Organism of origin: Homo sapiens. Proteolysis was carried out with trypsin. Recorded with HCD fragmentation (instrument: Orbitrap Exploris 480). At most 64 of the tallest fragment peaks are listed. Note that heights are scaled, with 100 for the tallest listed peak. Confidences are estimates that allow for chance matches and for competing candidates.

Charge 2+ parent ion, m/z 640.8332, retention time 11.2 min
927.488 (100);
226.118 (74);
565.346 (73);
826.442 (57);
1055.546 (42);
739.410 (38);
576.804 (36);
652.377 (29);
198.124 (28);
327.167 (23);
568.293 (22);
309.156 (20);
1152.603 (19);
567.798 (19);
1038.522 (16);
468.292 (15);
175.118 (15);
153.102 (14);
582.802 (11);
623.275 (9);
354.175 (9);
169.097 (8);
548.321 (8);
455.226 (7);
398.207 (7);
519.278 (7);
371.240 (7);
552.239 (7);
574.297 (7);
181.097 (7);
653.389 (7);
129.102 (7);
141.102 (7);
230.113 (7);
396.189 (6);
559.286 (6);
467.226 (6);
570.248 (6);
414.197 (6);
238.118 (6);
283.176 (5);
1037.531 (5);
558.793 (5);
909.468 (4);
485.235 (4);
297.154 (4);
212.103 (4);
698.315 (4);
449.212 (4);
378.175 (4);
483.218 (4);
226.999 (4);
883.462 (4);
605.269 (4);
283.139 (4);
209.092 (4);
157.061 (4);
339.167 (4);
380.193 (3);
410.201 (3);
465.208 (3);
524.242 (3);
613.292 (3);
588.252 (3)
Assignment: (cam)-APQTSSSPPPVR
P(correct): 0.80
Other contenders: anything else - 0.20
Measured neutral mass: 1279.652 Da
Fragment assignments:
* 175.118 = y(1)
* 198.124 = a(2)
* 212.103 = QT-18 internal
* 226.118 = b(2)
* 230.113 = QT internal
* 309.156 = PQT-18 internal
* 327.167 = PQT internal
* 354.175 = b(3)
* 371.240 = y(3)
* 414.197 = PQTS internal
* 455.226 = b(4)
* 468.292 = y(4)
* 524.242 = b(5)-18
* 548.321 = y(5)-17
* 565.346 = y(5)
* 567.798 = y(11)-18^2
* 568.293 = y(11)-17^2
* 576.804 = y(11)^2
* 652.377 = y(6)
* 698.315 = b(7)-18
* 739.410 = y(7)
* 826.442 = y(8)
* 927.488 = y(9)
* 1037.531 = y(10)-18
* 1038.522 = y(10)-17
* 1055.546 = y(10)
* 1152.603 = y(11)